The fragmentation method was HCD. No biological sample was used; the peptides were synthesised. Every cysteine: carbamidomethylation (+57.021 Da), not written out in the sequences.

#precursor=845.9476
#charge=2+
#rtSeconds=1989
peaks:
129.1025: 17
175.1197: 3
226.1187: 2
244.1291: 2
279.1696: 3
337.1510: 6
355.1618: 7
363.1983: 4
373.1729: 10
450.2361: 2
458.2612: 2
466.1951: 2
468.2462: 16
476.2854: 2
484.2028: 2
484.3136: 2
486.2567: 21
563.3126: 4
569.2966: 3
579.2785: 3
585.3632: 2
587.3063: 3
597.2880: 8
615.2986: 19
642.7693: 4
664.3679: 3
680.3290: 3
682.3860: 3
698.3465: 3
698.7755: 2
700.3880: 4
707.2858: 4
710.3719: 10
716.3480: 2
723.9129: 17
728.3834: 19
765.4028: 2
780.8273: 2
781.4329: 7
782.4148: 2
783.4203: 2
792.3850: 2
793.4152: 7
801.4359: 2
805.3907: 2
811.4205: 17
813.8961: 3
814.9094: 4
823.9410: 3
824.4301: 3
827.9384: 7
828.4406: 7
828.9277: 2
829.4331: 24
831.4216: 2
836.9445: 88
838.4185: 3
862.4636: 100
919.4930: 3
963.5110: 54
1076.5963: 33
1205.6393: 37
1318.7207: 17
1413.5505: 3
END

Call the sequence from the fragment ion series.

Precursor at m/z 845.9476 and 2+, hence neutral mass 1689.881 Da.

y ions read from the C-terminal end; the starting point is water plus a proton (19.018):
y1 175.1197: +156.1019 = R
y3 363.1983: +188.0786 = possibly G + M, or S + T (order not shown)
y4 476.2854: +113.0871 = L/I
y5 563.3126: +87.0272 = S
y6 664.3679: +101.0553 = T
y7 765.4028: +101.0349 = T
y8 862.4636: +97.0608 = P
y9 963.5110: +101.0474 = T
y10 1076.5963: +113.0853 = L/I
y11 1205.6393: +129.0430 = E
y12 1318.7207: +113.0814 = L/I
MH+ exceeds the last y ion by 372.17, corresponding to possibly W + W

b series read N-terminus first; origin at a proton (1.007):
b? 373.1729: +372.1656 = possibly W + W
b? 486.2567: +113.0838 = L/I
b? 615.2986: +129.0419 = E
b? 728.3834: +113.0848 = L/I
b? 829.4331: +101.0497 = T

From these steps alone: <gap 372.1656>LELTPTTSL<gap 188.0786>R. Mass does not tell L from I, so L stands for either.

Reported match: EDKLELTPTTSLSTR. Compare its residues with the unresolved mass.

372.1656 = EDK (calculated 372.164)
188.0786 = ST (calculated 188.080)
Total: 1689.878 Da calculated, 1689.881 Da from the precursor.

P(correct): 0.99
Fragment assignments: 175.1197 [y1] | 244.1291 [int. DK] | 355.1618 [b3-H2O] | 363.1983 [y3] | 373.1729 [b3] | 458.2612 [a4] | 468.2462 [b4-H2O] | 476.2854 [y4] | 484.3136 [int. KLEL] | 486.2567 [b4] | 563.3126 [y5] | 587.3063 [a5] | 597.2880 [b5-H2O] | 615.2986 [b5] | 664.3679 [y6] | 700.3880 [a6] | 710.3719 [b6-H2O] | 723.9129 [y13^2] | 728.3834 [b6] | 765.4028 [y7] | 781.4329 [y14^2] | 801.4359 [a7] | 811.4205 [b7-H2O] | 829.4331 [b7] | 836.9445 [parent-H2O^2] | 862.4636 [y8] | 963.5110 [y9] | 1076.5963 [y10] | 1205.6393 [y11] | 1318.7207 [y12]